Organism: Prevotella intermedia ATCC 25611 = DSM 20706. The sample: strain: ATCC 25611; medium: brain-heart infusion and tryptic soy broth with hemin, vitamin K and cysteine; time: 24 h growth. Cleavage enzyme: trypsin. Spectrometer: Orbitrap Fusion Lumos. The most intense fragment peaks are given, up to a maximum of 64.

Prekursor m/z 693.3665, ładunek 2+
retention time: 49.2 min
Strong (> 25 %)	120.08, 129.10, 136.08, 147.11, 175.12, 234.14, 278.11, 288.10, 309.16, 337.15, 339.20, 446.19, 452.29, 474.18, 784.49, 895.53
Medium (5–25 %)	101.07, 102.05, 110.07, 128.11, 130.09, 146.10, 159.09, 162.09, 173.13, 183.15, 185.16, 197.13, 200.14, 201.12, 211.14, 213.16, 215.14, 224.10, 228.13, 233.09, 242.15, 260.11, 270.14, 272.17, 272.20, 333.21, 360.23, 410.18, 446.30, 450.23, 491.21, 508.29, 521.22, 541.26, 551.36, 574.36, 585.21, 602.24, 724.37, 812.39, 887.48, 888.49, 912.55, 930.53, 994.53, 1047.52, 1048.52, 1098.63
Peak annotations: y1 +K (147.11); y2 +S (234.14); y3 +V (333.21); y4 +L (446.30); y5 +Q (574.36); y7 +PI (784.49); y8 +Q (912.55); y9 +W (1098.63); b2 +[Delta:H(2)C(2)]-M[Oxidation]N (288.10); b3 +W (474.18); b4 +Q (602.24); y1-18 (129.10); y1-17 (130.09); y8-17 (895.53); b2-64 (224.10); b3-64 (410.18); b4-17 (585.21); a2 (260.11); a3 (446.19); int. QPI (339.20); int. PIQL (452.29); int. PIQLV (551.36); immonium Q (101.07); immonium W (159.09)
Putative peptide: [Delta:H(2)C(2)]-M[Oxidation]NWQPIQLVSK 85%
Modified residues: an acetaldehyde adduct on the N-terminus and oxidation on M1 | Error: +0.8 ppm | Explained intensity: 49% | Bond coverage: 8 of 10 | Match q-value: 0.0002 | Precursor neutral mass: 1384.718 Da